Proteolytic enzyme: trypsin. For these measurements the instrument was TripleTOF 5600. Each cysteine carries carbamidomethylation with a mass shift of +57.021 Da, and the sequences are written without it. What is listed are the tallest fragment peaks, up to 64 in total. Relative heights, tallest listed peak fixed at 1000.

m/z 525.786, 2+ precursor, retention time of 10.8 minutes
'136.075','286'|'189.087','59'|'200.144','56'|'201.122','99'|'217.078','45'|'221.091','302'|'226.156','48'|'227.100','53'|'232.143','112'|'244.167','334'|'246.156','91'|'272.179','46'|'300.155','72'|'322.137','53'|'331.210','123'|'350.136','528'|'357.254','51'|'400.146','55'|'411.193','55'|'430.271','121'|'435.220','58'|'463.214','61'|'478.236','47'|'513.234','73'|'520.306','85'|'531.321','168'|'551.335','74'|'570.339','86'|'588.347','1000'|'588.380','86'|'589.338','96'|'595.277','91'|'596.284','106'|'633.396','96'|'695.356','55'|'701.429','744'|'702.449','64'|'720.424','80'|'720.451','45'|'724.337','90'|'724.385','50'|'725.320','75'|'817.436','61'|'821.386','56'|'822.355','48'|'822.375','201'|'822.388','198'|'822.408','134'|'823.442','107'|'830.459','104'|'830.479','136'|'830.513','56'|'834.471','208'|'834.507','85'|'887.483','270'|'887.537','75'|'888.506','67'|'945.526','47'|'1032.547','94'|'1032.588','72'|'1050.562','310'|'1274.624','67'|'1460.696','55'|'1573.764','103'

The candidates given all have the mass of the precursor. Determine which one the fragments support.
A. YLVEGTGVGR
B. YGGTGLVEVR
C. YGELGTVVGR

C fits best. How many b and y ions match? 3 for A, 3 for B and 11 for C.

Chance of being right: 99%
Interpreted peaks: imm(Y) at 136.075; internal TV at 201.122; b(2) at 221.091; y(2) at 232.143; internal GEL at 300.155; a(3) at 322.137; y(3) at 331.210; b(3) at 350.136; y(4) at 430.271; a(4) at 435.220; b(4) at 463.214; y(5) at 531.321; y(6)-H2O at 570.339; y(6) at 588.347; y(7) at 701.429; y(8) at 830.479; y(9) at 887.483; precursor at 1050.562